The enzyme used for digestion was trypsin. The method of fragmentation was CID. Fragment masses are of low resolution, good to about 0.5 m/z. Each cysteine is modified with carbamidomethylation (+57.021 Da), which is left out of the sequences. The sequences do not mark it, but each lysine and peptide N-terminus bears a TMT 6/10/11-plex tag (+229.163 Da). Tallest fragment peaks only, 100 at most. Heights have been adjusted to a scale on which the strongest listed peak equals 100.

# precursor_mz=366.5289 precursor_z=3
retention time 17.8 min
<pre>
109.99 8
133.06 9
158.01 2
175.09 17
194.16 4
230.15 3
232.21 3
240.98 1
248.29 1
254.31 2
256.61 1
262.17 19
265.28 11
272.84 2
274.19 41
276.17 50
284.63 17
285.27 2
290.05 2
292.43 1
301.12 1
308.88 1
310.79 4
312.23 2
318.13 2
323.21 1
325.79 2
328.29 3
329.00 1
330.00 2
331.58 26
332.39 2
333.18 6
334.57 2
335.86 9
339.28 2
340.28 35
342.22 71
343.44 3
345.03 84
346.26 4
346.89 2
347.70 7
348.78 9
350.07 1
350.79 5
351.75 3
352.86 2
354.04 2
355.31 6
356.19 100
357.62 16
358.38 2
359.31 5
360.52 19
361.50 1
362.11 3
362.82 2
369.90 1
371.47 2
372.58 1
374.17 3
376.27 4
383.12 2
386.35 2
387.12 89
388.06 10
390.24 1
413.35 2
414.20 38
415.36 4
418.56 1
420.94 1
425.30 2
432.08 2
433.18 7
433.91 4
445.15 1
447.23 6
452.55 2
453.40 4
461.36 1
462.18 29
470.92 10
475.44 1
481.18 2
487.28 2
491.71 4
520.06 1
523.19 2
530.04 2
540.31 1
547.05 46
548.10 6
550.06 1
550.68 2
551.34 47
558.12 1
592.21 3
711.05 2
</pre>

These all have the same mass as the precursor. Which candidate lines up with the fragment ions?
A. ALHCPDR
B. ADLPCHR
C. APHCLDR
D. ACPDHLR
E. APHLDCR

A, ALHCPDR.

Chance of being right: 99%
Ion assignments: 356.19 -> b4^2+ | 387.12 -> y3 | 276.17 -> b3^2+ | 551.34 -> b3 | 547.05 -> y4 | 274.19 -> y4^2+ | 414.20 -> b2 | 462.18 -> b6^2+ | 360.52 -> parent-H2O^3+ | 175.09 -> y1 | 265.28 -> y4-H2O^2+ | 388.06 -> y3 isotope | 109.99 -> immonium H | 548.10 -> y4 isotope | 415.36 -> b2 isotope | 290.05 -> y2